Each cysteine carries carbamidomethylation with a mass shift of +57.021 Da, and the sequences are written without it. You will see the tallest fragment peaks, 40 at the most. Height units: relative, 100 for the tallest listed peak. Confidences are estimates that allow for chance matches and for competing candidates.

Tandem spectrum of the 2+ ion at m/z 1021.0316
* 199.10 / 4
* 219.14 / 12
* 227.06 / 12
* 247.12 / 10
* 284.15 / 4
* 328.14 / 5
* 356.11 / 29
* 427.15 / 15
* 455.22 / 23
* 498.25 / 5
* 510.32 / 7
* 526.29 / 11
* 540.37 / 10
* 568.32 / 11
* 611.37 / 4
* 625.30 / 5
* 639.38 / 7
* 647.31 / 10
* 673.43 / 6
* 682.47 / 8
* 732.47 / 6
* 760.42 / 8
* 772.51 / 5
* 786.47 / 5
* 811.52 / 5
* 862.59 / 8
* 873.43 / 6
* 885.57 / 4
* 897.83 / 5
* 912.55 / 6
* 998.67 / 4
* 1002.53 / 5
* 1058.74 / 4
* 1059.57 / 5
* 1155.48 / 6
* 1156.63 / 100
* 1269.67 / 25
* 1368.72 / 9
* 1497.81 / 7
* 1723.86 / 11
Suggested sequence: FVAPEEVLPFTEGDILEK[Label:13C(6)15N(2)] (0.99)
Modified residues: a heavy SILAC label on K18 | Mass error: -3.0 ppm | Share of listed intensity explained: 58% | Bonds covered: 13 of 17 | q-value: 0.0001 | Protein's organism: Homo sapiens | Observed mass: 2040.049 Da
Fragment annotation: 219.14 [a2]; 247.12 [b2]; 284.15 [y2]; 510.32 [y4]; 526.29 [b5-H2O]; 625.30 [y5]; 673.43 [b6]; 682.47 [y6]; 772.51 [b7]; 811.52 [y7]; 862.59 [y15++]; 885.57 [b8]; 897.83 [y16++]; 912.55 [y8]; 1059.57 [y9]; 1156.63 [y10]; 1269.67 [y11]; 1368.72 [y12]; 1497.81 [y13]; 1723.86 [y15]

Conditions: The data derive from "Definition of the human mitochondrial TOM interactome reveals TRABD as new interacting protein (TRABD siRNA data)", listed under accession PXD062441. This sample is of Homo sapiens origin. Sample conditions: strain: HEK293 Flp-In T-REx; material: whole cell lysate; medium: SILAC DMEM high glucose with 10% dialyzed FBS; time: 72 h after siRNA transfection; silac mix: TRABD siRNA versus non-targeting siRNA. enzyme=trypsin. How were the spectra acquired? On Orbitrap Ascend, using HCD. Fragment m/z values are accurate only to about 0.5.